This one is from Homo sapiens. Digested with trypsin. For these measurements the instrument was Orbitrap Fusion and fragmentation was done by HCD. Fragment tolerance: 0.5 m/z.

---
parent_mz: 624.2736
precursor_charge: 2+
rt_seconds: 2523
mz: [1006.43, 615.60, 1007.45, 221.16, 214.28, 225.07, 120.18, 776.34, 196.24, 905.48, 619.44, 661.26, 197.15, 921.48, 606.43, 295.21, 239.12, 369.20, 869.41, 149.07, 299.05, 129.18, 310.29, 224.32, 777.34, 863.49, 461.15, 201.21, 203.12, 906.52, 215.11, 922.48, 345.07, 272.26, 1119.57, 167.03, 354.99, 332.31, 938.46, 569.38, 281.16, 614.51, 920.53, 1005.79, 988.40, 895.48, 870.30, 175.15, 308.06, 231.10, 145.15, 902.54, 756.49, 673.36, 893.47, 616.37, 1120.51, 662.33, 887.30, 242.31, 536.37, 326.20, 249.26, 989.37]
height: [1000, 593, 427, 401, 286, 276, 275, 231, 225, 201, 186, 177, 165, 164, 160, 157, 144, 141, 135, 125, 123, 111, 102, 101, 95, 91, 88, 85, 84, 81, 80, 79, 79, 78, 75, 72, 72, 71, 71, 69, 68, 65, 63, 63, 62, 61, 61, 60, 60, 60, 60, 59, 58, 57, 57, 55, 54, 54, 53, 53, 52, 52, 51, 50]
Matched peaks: 310.29 y3, 461.15 y4, 661.26 y6, 776.34 y7, 905.48 y8, 1006.43 y9, 1119.57 y10, 242.31 b2, 938.46 b8, 145.15 y2-H2O, 887.30 y8-H2O, 988.40 y9-H2O, 224.32 b2-H2O, 225.07 b2-NH3, 326.20 b3-NH3, 569.38 b5-H2O, 920.53 b8-H2O, 921.48 b8-NH3, 214.28 a2, 615.60 prec-H2O 2+, 120.18 F immonium, 662.33 y6 isotope, 777.34 y7 isotope, 906.52 y8 isotope, 922.48 b8-NH3 isotope, 1007.45 y9 isotope, 1120.51 y10 isotope
Possible sequences:
1. QITEDTVEFGS, carrying a sodium ion in place of a proton (+21.982 Da) at an undetermined site, fairly confident, 90%
Source protein: ATP-binding cassette sub-family D member 3 (ABCD3, P28288)
Residues: 649-659
Protein's organism: Homo sapiens